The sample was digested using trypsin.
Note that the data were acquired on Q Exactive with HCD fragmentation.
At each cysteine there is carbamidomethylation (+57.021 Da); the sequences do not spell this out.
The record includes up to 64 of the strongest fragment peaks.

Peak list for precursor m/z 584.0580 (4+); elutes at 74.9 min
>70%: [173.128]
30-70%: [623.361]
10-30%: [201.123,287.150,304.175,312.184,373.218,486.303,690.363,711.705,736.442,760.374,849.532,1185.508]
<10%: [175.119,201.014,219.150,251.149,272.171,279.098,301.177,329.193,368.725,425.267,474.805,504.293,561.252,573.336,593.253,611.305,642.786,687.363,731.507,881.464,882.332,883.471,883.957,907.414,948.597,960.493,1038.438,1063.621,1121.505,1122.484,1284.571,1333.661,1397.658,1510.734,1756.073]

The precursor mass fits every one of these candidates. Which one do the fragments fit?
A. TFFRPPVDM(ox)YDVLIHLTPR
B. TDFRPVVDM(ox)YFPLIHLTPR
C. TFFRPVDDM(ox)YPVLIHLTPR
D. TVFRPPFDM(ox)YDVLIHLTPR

D, i.e. TVFRPPFDM(ox)YDVLIHLTPR. Matched b and y ion counts: 15 for A, 10 for B, 12 for C and 19 for D.

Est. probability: 0.99
Fragment annotation: a2 at 173.128, y5 at 623.361, y5++ at 312.184, y6 at 736.442, y4 at 486.303, y17+++ at 711.705, y7 at 849.532, internal FR at 304.175, b2 at 201.123, y3 at 373.218, y2 at 272.171, y8++ at 474.805, y7++ at 425.267, y1 at 175.119, y8 at 948.597, b8 at 960.493, internal IH at 251.149, b4 at 504.293, y6++ at 368.725, y9 at 1063.621, y11++ at 687.363, internal YD at 279.098, b5++ at 301.177